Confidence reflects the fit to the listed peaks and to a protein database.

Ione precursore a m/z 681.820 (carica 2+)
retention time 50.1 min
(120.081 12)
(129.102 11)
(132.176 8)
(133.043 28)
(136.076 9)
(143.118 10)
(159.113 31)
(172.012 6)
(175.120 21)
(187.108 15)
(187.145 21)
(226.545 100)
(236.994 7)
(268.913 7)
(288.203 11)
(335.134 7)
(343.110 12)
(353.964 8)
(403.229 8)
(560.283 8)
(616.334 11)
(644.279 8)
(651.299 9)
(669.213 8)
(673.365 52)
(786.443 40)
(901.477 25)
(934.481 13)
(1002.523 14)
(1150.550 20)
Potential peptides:
#1 EAC[Carbamidomethyl]TDLGNVDRL - high, 99%
PTMs: carbamidomethylation on C3
Molecular formula: C54H91N17O22S
Theoretical neutral mass: 1361.6245 Da
Intensity explained: 37%
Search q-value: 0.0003
Precursor neutral mass: 1361.625 Da
Stretches of unproven order: E1-C3, N8-V9, R11-L12
Interpreted peaks:
ion	m/z
imm(C(cam))	133.043
y2	288.203
b3-H2O	343.110
y3	403.229
y5	616.334
y6	673.365
y7	786.443
y8	901.477
y9	1002.523

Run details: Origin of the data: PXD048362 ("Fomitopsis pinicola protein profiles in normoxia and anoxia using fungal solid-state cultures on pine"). The sample analysed here came from Fomitopsis pinicola. The sample was digested using trypsin. Mass spectrometer used: Orbitrap Exploris 480.